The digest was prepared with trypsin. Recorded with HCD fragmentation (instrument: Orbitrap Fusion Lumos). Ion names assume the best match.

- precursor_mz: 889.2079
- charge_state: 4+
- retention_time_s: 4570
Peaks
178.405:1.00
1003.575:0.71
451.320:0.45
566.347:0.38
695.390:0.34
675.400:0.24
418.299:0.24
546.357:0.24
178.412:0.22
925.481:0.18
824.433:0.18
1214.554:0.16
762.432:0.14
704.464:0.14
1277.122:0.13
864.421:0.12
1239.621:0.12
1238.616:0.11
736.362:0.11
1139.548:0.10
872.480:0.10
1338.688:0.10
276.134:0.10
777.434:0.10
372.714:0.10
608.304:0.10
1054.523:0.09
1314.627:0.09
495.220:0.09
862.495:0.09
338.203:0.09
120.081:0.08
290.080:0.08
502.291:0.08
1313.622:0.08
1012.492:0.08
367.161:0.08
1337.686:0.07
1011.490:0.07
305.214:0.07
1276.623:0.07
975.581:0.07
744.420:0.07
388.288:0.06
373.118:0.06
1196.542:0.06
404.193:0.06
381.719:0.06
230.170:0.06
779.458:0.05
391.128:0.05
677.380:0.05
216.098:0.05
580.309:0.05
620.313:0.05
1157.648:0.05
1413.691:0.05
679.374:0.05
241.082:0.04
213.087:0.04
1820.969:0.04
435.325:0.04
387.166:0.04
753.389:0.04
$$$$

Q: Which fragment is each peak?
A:
imm(F)	120.08
int(PD)	213.09
int(SQ)	216.10
int(QF)	276.13
int(C[+57.0215]E)	290.08
cleaved tag	305.21
int(PGPD)	367.16
int(C[+57.0215]ET-H2O)	373.12
int(C[+57.0215]ET)	391.13
int(QQF)	404.19
b1	418.30
y1	451.32
int(PGPDQ)	495.22
b2	546.36
y2	566.35
int(PGPDQL)	608.30
b3	675.40
y3-H2O	677.38
y3	695.39
b4-H2O	744.42
b4	762.43
y4	824.43
b5-H2O	872.48
y5	925.48
a6	975.58
b6	1003.58
y6	1054.52
b8	1157.65
y7-H2O	1196.54
y7	1214.55
y8	1313.62
y8 13C	1314.63

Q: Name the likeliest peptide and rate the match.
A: [+304.2071]-LQESQLPGPDQLQQFQVVC[+57.0215]ETEEDK[+304.2071]
Confidence in the match: secure

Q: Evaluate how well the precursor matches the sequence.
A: The theoretical m/z is 889.2049, which gives an error of +3.4 ppm.

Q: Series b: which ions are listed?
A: b1, b2, b3, b4, b6 and b8.